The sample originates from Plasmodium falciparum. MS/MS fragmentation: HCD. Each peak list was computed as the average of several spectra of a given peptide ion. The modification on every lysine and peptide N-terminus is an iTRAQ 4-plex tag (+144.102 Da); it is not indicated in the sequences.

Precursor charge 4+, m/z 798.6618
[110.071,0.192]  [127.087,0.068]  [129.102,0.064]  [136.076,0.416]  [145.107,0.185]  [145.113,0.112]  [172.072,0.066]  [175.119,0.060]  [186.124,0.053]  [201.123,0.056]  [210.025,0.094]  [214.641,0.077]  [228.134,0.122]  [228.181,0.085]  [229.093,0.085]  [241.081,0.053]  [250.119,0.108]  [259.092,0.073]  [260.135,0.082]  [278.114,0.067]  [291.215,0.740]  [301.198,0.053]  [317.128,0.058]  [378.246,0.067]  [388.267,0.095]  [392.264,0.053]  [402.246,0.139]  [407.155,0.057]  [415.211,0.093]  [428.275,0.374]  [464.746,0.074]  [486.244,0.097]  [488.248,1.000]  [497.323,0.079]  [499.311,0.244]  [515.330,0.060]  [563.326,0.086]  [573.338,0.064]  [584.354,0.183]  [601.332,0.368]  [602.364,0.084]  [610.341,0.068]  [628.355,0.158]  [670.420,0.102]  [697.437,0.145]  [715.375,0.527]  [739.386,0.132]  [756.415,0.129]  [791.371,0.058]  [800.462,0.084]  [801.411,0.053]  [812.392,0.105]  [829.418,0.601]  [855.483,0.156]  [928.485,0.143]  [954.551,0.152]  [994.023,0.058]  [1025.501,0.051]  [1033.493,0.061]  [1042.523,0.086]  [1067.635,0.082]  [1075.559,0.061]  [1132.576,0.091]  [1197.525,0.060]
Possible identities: {"DLDINNVNYEEEMEKIVVQEAHK": "99%"}
Modifications: only the fixed ones
Molecular formula: C130[13C]9H223N34[15N]3O46S
Calculated mass: 3190.6182 Da
Residues the ladder does not order: L2-D3, M13-E14
Labelled peaks: Imm-H (110.071), Imm-Y (136.076), intact tag (145.107), y2^2+ (214.641), int IN (228.134), int NN (229.093), int EE-H2O (241.081), int NY-CO (250.119), int EE (259.092), b1 (260.135), int NY (278.114), y1 (291.215), int EK (402.246), int NYE (407.155), y2 (428.275), b3 (488.248), int EKI-H2O (497.323), y3 (499.311), int EKI (515.330), a4 (573.338), b4 (601.332), y4-H2O (610.341), y4 (628.355), y9^2+ (670.420), b5 (715.375), y5-NH3 (739.386), y5 (756.415), y11^2+ (800.462), b6-NH3 (812.392), b6 (829.418), y6 (855.483), b7 (928.485), y7 (954.551), y14^2+ (994.023), b8-NH3 (1025.501), b8 (1042.523), y8 (1067.635), y15^2+ (1075.559), y16^2+ (1132.576)